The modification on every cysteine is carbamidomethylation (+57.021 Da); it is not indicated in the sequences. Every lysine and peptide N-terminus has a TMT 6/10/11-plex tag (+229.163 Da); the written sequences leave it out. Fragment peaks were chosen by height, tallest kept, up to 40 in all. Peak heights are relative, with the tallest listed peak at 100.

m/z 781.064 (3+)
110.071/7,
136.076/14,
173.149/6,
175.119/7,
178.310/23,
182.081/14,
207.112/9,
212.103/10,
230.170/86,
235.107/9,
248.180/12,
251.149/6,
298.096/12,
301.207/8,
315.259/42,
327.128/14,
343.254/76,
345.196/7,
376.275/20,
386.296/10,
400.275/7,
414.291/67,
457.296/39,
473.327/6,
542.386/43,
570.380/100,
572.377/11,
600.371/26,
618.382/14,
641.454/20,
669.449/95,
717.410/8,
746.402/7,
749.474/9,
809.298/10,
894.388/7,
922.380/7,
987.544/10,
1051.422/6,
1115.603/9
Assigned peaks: 182.081 [y1]; 343.254 [b1]; 400.275 [b2]; 457.296 [b3]; 570.380 [b4]; 669.449 [b5]; 315.259 [a1]; 542.386 [a4]; 641.454 [a5]; 212.103 [internal-PN]; 251.149 [internal-HL]; 298.096 [internal-CH]; 327.128 [internal-PND]; 110.071 [imm. H]; 136.076 [imm. Y]; 230.170 [cleaved tag]
Putative IDs: {"LGGIVLPNDGQCHLENNVY": "85%", "none of these": "15%"}
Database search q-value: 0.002; Protein match: Integrin beta-1 (Itgb1, P09055); Position in protein: 290-308; Taxon: Mus musculus; Measured neutral mass: 2340.170 Da

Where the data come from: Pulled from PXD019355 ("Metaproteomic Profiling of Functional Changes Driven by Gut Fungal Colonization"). The sample originates from Mus musculus. The sample: material: jejunal tissue. Proteins were digested with trypsin. Precursors were fragmented using HCD; instrument: Orbitrap Fusion Lumos.